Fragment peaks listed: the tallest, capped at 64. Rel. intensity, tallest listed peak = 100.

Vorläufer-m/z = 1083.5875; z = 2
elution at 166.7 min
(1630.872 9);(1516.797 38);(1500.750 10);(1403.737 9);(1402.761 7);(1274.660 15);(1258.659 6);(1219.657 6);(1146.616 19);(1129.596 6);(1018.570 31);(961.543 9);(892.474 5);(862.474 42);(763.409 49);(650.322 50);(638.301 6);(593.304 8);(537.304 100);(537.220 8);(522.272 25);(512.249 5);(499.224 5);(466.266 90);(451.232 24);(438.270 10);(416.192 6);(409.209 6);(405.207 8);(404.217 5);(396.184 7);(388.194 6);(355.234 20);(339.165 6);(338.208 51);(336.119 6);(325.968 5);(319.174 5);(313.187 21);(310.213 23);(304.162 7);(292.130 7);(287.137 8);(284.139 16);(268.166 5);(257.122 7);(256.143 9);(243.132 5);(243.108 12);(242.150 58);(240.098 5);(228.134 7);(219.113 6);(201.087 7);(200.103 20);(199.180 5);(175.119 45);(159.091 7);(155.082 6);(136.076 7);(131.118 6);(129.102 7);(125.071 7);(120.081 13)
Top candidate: (-17.03)-QLIQAINQQQGVVLGAAFER
P(correct): 99%
PTMs: cyclisation to pyroglutamate on the N-terminus
Molecular formula: C96H156N28O29
Precursor error: +0.5 ppm
Share of listed intensity explained: 78%
Bond coverage: 17 of 19
Source protein: 4-hydroxy-tetrahydrodipicolinate reductase (dapB, B4F2T9)
Protein positions: 20-39
Residues the ladder does not order: Q1-I3
Peak assignments:
mz,ion
120.081,imm F
175.119,y1
200.103,int. QA
219.113,int. AF
228.134,int. IN
242.150,int. IQ
243.108,int. NQ
287.137,y2-NH3
304.162,y2
310.213,a3
313.187,int. IQA
338.208,b3
355.234,int. LIQ
438.270,a4
451.232,y3
466.266,b4
499.224,int. NQQQ
522.272,y4
537.304,b5
593.304,y5
650.322,y6
763.409,y7
862.474,y8
892.474,b8
961.543,y9
1018.570,y10
1129.596,y11-NH3
1146.616,y11
1402.761,y13
1403.737,b13
1516.797,y14

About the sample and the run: Species in the dataset: Candida albicans and Proteus mirabilis HI4320. The sample: strain: HI4320; medium: KBM cell culture medium; treatment: none (unconditioned medium); time: 5 h. The protease used was trypsin. The instrument in this experiment was Q Exactive HF.